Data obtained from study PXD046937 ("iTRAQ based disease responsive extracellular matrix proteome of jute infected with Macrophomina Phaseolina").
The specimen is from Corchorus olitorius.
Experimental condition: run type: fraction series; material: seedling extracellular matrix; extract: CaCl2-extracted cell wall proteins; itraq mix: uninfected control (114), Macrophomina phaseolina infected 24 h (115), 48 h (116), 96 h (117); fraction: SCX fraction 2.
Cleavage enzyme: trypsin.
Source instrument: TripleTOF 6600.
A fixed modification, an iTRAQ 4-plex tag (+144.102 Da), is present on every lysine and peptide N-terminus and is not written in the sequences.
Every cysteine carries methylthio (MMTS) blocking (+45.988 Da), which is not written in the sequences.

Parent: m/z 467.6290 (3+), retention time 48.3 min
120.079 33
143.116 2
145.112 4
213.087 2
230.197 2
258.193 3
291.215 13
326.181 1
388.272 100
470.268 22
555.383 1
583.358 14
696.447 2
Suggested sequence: IPDLIFGLPK (99%)
Mods: only the fixed ones
Chemical formula: C63[13C]6H113N13[15N]2O15
Calculated mass: 1399.8683 Da
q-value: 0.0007
Source protein: Leucine-rich repeat-containing N-terminal plant-type domain-containing protein (COLO4_30249, A0A1R3H9S0)
Residues: 122-131
Species: Corchorus olitorius
Measured neutral mass: 1399.865 Da
Interpreted peaks: 120.08 imm(F), 213.09 internal PD, 230.20 a1, 258.19 b1, 291.22 y1, 388.27 y2, 470.27 b3, 583.36 b4, 696.45 b5